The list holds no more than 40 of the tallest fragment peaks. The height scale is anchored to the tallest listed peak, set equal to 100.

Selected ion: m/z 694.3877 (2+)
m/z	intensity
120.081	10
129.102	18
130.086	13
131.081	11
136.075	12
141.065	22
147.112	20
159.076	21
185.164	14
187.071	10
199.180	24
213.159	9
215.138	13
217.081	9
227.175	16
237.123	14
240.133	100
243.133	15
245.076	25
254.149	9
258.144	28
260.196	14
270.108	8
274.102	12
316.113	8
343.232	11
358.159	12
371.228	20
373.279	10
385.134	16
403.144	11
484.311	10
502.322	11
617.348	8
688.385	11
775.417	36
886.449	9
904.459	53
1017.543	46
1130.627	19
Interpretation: GTVLLESADELLK
Certainty: very strong, 99%
Competing matches: none in contention
Modified residues: none | Calculated monoisotopic mass: 1386.7606 Da | Precursor error: +0.2 ppm | Cleavages seen: 11 of 12 | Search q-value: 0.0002 | Precursor neutral mass: 1386.761 Da
Interpreted peaks:
y1-H2O 129.102
y1-NH3 130.086
a2 131.081
b2-H2O 141.065
y1 147.112
b2 159.076
internal-VL-CO 185.164
internal-AD 187.071
internal-LL-CO 199.180
internal-VL 213.159
internal-LE-CO 215.138
internal-ES 217.081
internal-LL 227.175
b3-H2O 240.133
internal-LE 243.133
internal-DE 245.076
b3 258.144
y2 260.196
internal-SAD 274.102
internal-ADE 316.113
a4 343.232
internal-DEL 358.159
b4 371.228
y3 373.279
internal-ESAD 403.144
b5 484.311
y4 502.322
y5 617.348
y6 688.385
y7 775.417
b9 886.449
y8 904.459
y9 1017.543
y10 1130.627

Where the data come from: The sample derives from Brugia malayi. Recorded for this sample: material: microfilariae; time: microfilariae; treatment: PNGase F deglycosylation in 18O water; extract: total tryptic peptides (no enrichment). Protease: trypsin. MS instrument: Q Exactive | fragmentation: HCD.